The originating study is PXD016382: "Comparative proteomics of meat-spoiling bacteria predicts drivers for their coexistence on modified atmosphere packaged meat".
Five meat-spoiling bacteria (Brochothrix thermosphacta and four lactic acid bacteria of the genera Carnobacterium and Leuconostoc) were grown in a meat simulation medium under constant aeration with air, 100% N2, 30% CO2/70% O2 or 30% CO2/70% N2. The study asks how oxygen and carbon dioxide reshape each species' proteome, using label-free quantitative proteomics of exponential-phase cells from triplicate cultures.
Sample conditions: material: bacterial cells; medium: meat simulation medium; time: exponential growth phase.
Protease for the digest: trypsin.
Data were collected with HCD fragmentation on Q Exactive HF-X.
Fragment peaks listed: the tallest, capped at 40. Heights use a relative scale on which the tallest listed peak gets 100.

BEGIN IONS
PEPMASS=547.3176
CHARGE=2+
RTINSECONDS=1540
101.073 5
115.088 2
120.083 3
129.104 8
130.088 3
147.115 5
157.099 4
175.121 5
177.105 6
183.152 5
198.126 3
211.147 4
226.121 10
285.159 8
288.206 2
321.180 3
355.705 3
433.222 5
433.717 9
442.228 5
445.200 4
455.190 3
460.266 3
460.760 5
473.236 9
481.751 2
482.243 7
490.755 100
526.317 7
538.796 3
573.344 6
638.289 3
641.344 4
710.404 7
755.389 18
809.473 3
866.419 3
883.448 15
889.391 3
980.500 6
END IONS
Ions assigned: 147.115 = y1, 573.344 = y5, 710.404 = y6, 355.705 = y6(2+), 809.473 = y7, 157.099 = b2, 285.159 = b3, 130.088 = y1-17, 460.760 = y8-17(2+), 129.104 = a2, 101.073 = Imm-Q
Suggested sequence: GVQVHGQQIK
Confidence in the match: 99%
Modified residues: none
Chemical formula: C47H80N16O14
Theoretical neutral mass: 1092.6040 Da
Mass error: +15.2 ppm
Matched intensity: 18%
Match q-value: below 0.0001
Probably co-isolated: IPQNDTHIR (2+), giving 175.121 = y1, 211.147 = b2, 288.206 = y2, 526.317 = y4, 641.344 = y5, 755.389 = y6, 883.448 = y7, 980.500 = y8